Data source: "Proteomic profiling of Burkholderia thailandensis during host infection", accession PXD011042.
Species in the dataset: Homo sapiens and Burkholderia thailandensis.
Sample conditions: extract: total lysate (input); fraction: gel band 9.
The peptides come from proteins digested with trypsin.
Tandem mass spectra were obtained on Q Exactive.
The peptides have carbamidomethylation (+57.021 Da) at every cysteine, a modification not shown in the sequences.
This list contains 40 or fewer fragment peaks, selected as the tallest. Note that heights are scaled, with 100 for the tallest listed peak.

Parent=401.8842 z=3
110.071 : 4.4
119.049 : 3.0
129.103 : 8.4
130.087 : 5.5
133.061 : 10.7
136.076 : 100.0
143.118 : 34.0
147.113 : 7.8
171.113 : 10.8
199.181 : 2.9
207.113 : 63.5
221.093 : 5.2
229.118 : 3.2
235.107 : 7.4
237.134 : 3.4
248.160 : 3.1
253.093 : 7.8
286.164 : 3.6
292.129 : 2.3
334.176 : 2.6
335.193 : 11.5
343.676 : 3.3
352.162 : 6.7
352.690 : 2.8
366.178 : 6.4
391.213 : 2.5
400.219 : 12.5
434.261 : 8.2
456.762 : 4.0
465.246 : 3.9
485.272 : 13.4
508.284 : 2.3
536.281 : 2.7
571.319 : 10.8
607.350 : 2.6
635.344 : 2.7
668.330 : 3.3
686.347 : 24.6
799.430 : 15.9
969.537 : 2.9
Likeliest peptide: AYGLIDHVSTK
Confidence in the match: confident, 99%
Formula: C54H86N14O17; Mass error: +1.0 ppm; Protein match: ATP-dependent Clp protease proteolytic subunit (clpP, Q2SWQ6); Organism: Burkholderia thailandensis
Peak assignments: 110.071 is immonium H | 129.103 is y_1-18 | 130.087 is y_1-17 | 136.076 is immonium Y | 143.118 is GL-28 internal | 147.113 is y_1 | 171.113 is GL internal | 207.113 is a_2 | 221.093 is YG internal | 229.118 is ID internal | 235.107 is b_2 | 237.134 is HV internal | 248.160 is y_2 | 253.093 is DH internal | 286.164 is y_5^2+ | 292.129 is b_3 | 334.176 is YGL internal | 335.193 is y_3 | 343.676 is y_6^2+ | 352.162 is DHV internal | 366.178 is IDH internal | 391.213 is y_7-18^2+ | 400.219 is y_7^2+ | 434.261 is y_4 | 456.762 is y_8^2+ | 465.246 is IDHV internal | 485.272 is y_9^2+ | 571.319 is y_5 | 668.330 is y_6-18 | 686.347 is y_6 | 799.430 is y_7 | 969.537 is y_9